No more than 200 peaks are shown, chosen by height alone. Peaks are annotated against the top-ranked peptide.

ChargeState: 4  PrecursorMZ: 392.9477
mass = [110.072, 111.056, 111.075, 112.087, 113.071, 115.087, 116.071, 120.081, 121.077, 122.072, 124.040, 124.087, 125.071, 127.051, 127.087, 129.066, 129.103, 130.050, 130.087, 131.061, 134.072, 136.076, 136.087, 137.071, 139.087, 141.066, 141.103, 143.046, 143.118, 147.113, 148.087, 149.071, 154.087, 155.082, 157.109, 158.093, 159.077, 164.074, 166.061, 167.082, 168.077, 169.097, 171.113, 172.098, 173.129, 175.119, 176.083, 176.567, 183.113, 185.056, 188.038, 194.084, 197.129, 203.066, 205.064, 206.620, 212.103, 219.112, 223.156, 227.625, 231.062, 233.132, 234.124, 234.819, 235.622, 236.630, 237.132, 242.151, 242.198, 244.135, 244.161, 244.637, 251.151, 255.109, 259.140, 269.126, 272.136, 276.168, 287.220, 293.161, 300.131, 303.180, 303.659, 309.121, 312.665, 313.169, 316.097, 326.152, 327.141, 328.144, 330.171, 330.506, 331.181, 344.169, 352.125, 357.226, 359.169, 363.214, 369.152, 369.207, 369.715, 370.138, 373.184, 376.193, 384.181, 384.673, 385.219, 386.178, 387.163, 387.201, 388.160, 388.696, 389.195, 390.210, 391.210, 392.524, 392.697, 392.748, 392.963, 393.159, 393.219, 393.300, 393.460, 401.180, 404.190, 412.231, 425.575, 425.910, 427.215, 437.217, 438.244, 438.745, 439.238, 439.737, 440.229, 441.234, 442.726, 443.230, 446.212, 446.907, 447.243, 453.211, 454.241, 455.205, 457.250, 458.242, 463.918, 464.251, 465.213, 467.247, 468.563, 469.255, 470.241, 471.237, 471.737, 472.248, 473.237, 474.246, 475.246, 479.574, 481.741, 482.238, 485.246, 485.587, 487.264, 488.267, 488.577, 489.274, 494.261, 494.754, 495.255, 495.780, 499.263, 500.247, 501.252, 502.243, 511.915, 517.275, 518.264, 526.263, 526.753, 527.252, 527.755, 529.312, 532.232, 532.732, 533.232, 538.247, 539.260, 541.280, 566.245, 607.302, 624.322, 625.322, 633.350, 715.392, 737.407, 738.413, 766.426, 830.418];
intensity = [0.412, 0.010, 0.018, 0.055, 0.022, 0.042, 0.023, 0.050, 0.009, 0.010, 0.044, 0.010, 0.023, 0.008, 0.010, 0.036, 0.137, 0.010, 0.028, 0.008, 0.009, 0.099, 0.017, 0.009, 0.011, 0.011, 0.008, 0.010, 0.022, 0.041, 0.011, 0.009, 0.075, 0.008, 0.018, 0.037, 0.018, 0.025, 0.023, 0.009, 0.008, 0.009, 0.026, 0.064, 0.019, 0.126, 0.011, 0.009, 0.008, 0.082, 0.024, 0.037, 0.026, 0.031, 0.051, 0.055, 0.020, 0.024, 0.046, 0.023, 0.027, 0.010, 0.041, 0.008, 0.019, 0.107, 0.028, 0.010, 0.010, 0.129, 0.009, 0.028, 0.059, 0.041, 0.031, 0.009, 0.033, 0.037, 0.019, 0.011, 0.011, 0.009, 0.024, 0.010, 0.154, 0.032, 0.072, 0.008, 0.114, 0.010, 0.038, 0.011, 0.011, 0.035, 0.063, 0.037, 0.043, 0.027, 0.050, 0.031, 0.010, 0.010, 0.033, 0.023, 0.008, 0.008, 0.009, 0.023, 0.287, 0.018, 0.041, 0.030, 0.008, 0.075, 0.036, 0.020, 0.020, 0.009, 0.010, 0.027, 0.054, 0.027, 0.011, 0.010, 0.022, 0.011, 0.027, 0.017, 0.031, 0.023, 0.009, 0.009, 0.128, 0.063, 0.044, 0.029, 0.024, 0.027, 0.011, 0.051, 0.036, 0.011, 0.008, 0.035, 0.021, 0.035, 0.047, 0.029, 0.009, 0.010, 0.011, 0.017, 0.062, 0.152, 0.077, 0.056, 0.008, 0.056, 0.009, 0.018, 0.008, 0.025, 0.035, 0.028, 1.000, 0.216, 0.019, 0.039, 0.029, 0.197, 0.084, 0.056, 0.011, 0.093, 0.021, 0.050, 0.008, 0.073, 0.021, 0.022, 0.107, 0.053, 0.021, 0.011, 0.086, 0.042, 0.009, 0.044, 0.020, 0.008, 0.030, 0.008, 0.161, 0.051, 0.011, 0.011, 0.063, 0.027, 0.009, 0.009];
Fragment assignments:
175.119,y1
276.168,y2
390.210,y3
487.264,y4
244.135,y4++
624.322,y5
312.665,y5++
737.407,y6
369.207,y6++
442.726,y7++
471.237,y8++
446.907,y11+++
485.246,y12+++
231.062,b2
387.163,b3
194.084,b3++
500.247,b4
157.109,y1-H2O
158.093,y1-NH3
259.140,y2-NH3
373.184,y3-NH3
469.255,y4-H2O
470.241,y4-NH3
235.622,y4-NH3++
607.302,y5-NH3
303.659,y5-H2O++
439.238,y8-CH4SO++
526.263,y9-H2O++
526.753,y9-NH3++
369.152,b3-H2O
370.138,b3-NH3
482.238,b4-H2O
203.066,a2
359.169,a3
205.064,internal GM(+15.99)
212.103,internal PN
223.156,internal LH-CO
242.151,internal IQ
251.151,internal LH
272.136,internal DR
385.219,internal DRI
455.205,internal GM(+15.99)LH
110.072,imm H
112.087,imm R-NH3
111.075,imm H isotope
244.637,y4++ isotope
313.169,y5++ isotope
391.210,y3 isotope
439.737,y8-CH4SO++ isotope
443.230,y7++ isotope
447.243,y11+++ isotope
471.737,y8++ isotope
488.267,y4 isotope
489.274,y4 2nd isotope
501.252,b4 isotope
527.252,y9-NH3++ isotope
527.755,y9-NH3++ 2nd isotope
625.322,y5 isotope
738.413,y6 isotope
Assignment: DDRIQGM(+15.99)LHPNTR, probability 99%
Bonds covered: 12 of 12
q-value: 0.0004
From protein: Laminin subunit beta-2 (Lamb2, Q61292)

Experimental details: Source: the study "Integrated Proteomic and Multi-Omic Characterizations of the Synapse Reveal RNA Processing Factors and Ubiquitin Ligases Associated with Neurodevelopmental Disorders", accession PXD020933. The study's record names Homo sapiens and Mus musculus. Recorded for this sample: material: cortex; genotype: wild type; treatment: immunoprecipitation with anti-CUL3; time: adult; extract: immunoprecipitate. Protein cleavage by trypsin. Fragment spectra were generated by HCD and measured on Q Exactive.